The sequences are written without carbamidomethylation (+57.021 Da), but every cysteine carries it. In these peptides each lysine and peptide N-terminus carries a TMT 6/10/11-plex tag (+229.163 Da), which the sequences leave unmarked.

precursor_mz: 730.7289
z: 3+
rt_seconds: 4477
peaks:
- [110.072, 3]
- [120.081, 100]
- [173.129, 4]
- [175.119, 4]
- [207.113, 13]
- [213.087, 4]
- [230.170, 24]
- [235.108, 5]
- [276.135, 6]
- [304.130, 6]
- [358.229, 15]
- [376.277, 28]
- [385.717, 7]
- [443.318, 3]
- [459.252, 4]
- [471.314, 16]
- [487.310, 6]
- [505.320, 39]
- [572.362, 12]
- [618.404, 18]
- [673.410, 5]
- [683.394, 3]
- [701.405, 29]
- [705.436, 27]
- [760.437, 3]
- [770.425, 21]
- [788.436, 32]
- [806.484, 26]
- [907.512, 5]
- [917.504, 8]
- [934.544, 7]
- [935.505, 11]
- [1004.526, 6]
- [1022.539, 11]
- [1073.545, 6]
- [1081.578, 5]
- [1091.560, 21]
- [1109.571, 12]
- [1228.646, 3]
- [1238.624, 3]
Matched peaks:
376.277 y1 +K
505.320 y2 +E
618.404 y3 +L
705.436 y4 +S
806.484 y5 +T
934.544 y6 +Q
358.229 b1 +Q
471.314 b2 +I
572.362 b3 +T
701.405 b4 +E
788.436 b5 +S
935.505 b6 +F
1022.539 b7 +S
1109.571 b8 +S
487.310 y2-H2O
683.394 b4-H2O
770.425 b5-H2O
917.504 b6-H2O
1004.526 b7-H2O
1091.560 b8-H2O
1238.624 b9-H2O
443.318 a2
673.410 a4
760.437 a5
907.512 a6
1081.578 a8
207.113 internal-SF-CO
235.108 internal-SF
276.135 internal-FQ
120.081 imm(F)
230.170 whole tag
Call: QITESFSSFQTSLEK (0.99)
Modifications: only the fixed ones
Molecular formula: C92[13C]8H158N20[15N]2O32
Calculated mass: 2189.1622 Da
Intensity explained: 93%
Cleavages seen: 14 of 14
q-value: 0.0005
Organism: Drosophila melanogaster

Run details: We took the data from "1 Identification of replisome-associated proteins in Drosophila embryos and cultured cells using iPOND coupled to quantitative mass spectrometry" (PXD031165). The sample analysed here came from Drosophila melanogaster. Experimental condition: extract: iPOND streptavidin pull-down of EdU-labelled nascent chromatin; multiplexed conditions: EdU pulse and thymidine chase replicates. Digestion enzyme: trypsin. Note that fragmentation was by HCD.